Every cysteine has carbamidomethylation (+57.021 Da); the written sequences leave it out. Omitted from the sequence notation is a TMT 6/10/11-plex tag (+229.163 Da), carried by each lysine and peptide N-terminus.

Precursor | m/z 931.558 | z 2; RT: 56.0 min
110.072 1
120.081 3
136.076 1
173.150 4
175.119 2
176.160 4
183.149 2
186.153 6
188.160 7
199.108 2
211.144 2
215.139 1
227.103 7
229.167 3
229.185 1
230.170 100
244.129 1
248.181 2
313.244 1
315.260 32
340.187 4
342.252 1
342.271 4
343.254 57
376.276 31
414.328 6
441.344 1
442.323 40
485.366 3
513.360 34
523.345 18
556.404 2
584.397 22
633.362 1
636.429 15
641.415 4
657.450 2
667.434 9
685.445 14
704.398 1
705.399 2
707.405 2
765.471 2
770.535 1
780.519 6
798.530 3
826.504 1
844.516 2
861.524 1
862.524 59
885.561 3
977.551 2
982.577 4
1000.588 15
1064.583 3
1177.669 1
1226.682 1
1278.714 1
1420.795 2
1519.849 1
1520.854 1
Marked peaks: 376.276 is y1 +K | 523.345 is y2 +F | 636.429 is y3 +L | 765.471 is y4 +E | 862.524 is y5 +P | 977.551 is y6 +D | 1064.583 is y7 +S | 1177.669 is y8 +L | 1278.714 is y9 +T | 1420.795 is y11 +AA | 1519.849 is y12 +V | 343.254 is b1 +I | 442.323 is b2 +V | 513.360 is b3 +A | 584.397 is b4 +A | 685.445 is b5 +T | 798.530 is b6 +L | 885.561 is b7 +S | 1000.588 is b8 +D | 1226.682 is b10 +PE | 844.516 is y5-H2O | 667.434 is b5-H2O | 780.519 is b6-H2O | 982.577 is b8-H2O | 315.260 is a1 | 414.328 is a2 | 485.366 is a3 | 556.404 is a4 | 657.450 is a5 | 770.535 is a6 | 199.108 is int PE-CO | 215.139 is int TL | 227.103 is int PE | 244.129 is int AAT | 340.187 is int PEL | 120.081 is imm F | 230.170 is tag ion | 1520.854 is y12 isotope
Potential peptides:
  IVAATLSDPELFK (99%)
Mods: only the fixed ones | Share of listed intensity explained: 90% | Backbone bonds with an ion: 12 of 12 | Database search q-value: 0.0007 | From protein: Aspartate aminotransferase, cytoplasmic (Got1, P05201) | Taxon: Mus musculus | Neutral mass: 1861.101 Da | Order not shown by the fragments: none

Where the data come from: The specimen is from Mus musculus. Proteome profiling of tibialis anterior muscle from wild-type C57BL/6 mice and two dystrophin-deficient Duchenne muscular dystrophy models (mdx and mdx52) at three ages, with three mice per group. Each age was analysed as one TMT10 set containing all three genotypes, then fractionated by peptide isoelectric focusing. The sample: strain: C57BL/6 background; material: tibialis anterior muscle; health: mixed: healthy and Duchenne muscular dystrophy models; time: 80 weeks of age; multiplexed genotypes: wild type, mdx, mdx52 (3 mice each); fraction: IEF fraction 47. The enzyme used for digestion was trypsin. These are HCD spectra acquired on Q Exactive.